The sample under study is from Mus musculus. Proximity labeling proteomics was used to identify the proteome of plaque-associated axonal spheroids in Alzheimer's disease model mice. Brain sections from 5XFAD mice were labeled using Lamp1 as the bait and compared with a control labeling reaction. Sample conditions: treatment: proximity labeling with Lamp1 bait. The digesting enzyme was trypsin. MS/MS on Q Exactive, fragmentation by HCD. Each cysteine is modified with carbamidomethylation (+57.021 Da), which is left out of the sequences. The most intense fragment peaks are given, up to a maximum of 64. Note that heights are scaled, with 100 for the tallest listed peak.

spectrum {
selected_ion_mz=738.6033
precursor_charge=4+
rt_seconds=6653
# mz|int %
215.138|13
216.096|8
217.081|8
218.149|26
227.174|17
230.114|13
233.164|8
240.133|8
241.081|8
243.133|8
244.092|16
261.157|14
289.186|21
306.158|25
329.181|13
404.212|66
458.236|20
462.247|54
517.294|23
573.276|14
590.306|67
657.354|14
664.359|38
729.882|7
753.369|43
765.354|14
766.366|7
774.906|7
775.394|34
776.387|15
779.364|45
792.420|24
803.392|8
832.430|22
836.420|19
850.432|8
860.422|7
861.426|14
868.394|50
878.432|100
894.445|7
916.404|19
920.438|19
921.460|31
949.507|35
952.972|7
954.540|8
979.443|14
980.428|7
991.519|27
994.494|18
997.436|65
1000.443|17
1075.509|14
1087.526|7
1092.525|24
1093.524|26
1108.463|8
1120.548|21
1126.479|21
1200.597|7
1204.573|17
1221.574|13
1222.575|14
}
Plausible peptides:
#1 LLTQHENIKNEIDNYEEDYQK[Formyl]MR - 90%
Mods: formylation on K21; Theoretical neutral mass: 2950.3767 Da; Share of listed intensity explained: 31%; Bonds covered: 11 of 22; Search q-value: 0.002; Protein match: Spectrin beta chain, non-erythrocytic 1 (Sptbn1, Q62261); Taxon: Mus musculus; Order not shown by the fragments: T3-N7, K9-D13, N14-Y15, M22-R23
Matched peaks:
  306.158 y2
  462.247 y3
  590.306 y4
  753.369 y5
  868.394 y6
  997.436 y7
  1126.479 y8
  227.174 b2
  836.420 b7
  949.507 b8
  774.906 b13^2+
  573.276 y4-17
  1108.463 y8-18